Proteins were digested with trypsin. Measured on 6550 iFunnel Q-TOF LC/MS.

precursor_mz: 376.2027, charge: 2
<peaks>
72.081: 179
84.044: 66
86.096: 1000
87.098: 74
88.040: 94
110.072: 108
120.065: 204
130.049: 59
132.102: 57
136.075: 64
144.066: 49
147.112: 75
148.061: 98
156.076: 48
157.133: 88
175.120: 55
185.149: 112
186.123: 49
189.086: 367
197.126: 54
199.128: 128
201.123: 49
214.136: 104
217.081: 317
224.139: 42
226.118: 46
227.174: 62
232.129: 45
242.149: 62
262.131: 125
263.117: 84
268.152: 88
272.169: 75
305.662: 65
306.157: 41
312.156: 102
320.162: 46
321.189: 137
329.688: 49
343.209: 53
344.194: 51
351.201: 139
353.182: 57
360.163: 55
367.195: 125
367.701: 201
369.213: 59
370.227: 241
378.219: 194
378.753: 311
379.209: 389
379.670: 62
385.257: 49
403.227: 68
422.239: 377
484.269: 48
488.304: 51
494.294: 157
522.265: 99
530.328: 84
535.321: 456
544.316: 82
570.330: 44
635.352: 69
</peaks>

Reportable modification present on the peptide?
None to report.

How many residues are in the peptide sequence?
Residues: 7.

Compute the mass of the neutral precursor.
750.391 Da = 2 × (m/z − 1.00728).

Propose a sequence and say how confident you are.
DTIAGFK (0.90)

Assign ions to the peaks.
{"y1": 147.112, "y3": 351.201, "y4": 422.239, "y5": 535.321, "b2": 217.081, "b3-H2O": 312.156, "a1": 88.040, "a2": 189.086, "precursor-H2O^2+": 367.195, "IAG internal": 242.149, "Imm-L/I": 86.096, "Imm-L/I isotope": 87.098}

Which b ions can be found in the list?
b2.

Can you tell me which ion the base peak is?
The peak at m/z 86.096 belongs to Imm-L/I, i.e. the immonium ion of leucine or isoleucine.